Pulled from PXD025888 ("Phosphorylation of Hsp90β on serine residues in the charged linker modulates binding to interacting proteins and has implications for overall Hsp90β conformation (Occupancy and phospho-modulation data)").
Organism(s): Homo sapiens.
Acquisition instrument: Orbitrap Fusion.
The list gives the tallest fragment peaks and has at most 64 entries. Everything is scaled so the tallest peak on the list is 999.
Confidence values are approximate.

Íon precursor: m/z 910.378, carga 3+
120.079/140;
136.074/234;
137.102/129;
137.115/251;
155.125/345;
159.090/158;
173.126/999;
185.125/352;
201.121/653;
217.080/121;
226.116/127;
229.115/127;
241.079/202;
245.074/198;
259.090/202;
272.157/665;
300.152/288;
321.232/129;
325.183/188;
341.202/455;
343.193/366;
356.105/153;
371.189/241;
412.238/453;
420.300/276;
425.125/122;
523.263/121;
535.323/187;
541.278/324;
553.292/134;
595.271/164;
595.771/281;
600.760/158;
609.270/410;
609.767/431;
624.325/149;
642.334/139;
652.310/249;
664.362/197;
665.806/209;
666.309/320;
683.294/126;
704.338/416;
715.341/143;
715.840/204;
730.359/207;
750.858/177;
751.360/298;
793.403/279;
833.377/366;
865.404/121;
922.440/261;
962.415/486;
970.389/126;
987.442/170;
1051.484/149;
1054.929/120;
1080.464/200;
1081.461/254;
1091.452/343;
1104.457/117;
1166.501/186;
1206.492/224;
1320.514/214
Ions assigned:
| m/z | ion |
|---|---|
| 155.125 | y1 |
| 341.202 | y2 |
| 412.238 | y3 |
| 541.278 | y4 |
| 704.338 | y5 |
| 833.377 | y6 |
| 962.415 | y7 |
| 1091.452 | y8 |
| 1206.492 | y9 |
| 1320.514 | y10 |
| 201.121 | b2 |
| 272.157 | b3 |
| 343.193 | b4 |
| 642.334 | b7 |
| 137.115 | y1-H2O |
| 523.263 | y4-H2O |
| 325.183 | b4-H2O |
| 553.292 | b6-H2O |
| 624.325 | b7-H2O |
| 173.126 | a2 |
| 185.125 | LA internal |
| 217.080 | DE-CO internal |
| 229.115 | LD internal |
| 241.079 | EE-H2O internal |
| 245.074 | DE internal |
| 259.090 | EE internal |
| 300.152 | ALD internal |
| 371.189 | AALD internal |
| 136.074 | imm Y |
| 159.090 | imm W |
Leading candidate: SLAALDALNT[Phospho]DDENDEEEYEAWK[Label:13C(6)15N(2)]
Match confidence: very high, 99%
Mods: phosphorylation on T10 and a heavy SILAC label on K23
Formula: C106[13C]6H166N25[15N]2O50P
Calculated mass: 2728.1156 Da
Intensity explained: 58%
Bonds covered: 14 of 22
Protein: Microfibrillar-associated protein 1 (MFAP1, P55081)
Protein's organism: Homo sapiens